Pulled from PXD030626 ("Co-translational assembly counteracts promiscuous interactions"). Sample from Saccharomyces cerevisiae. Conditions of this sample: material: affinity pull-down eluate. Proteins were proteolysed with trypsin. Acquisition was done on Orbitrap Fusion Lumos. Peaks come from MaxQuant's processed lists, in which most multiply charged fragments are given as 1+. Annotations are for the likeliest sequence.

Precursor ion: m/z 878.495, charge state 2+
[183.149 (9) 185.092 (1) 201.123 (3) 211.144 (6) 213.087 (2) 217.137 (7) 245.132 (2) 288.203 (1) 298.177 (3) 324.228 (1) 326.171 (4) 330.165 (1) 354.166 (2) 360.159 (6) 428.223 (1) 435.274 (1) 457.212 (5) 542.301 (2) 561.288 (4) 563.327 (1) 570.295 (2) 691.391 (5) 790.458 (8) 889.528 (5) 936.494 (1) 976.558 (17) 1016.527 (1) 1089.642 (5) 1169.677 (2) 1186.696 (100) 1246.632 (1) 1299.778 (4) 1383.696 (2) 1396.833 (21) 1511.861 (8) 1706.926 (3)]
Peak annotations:
288.203  y2 +IR
435.274  y3 +F
563.327  y4 +Q
691.391  y5 +Q
790.458  y6 +V
889.528  y7 +V
976.558  y8 +S
1089.642  y9 +L
1186.696  y10 +P
1299.778  y11 +L
1396.833  y12 +P
1511.861  y13 +D
245.132  b2 +MI
360.159  b3 +D
457.212  b4 +P
570.295  b5 +L
1169.677  y10-NH3
217.137  a2
542.301  a5
183.149  PL-CO internal
185.092  DP-CO internal
201.123  LS internal
211.144  PL internal
213.087  DP internal
298.177  PLS internal
324.228  LPL internal
326.171  IDP internal
Potential peptides:
* MIDPLPLSVVQQFIR	0.99
Modified residues: none; Formula: C81H134N20O21S; Intensity explained: 93%; Bonds covered: 12 of 14; Protein: Ribosome biogenesis ATPase RIX7 (RIX7, Q07844); Protein positions: 473-487; Organism: Saccharomyces cerevisiae; Neutral mass: 1754.975 Da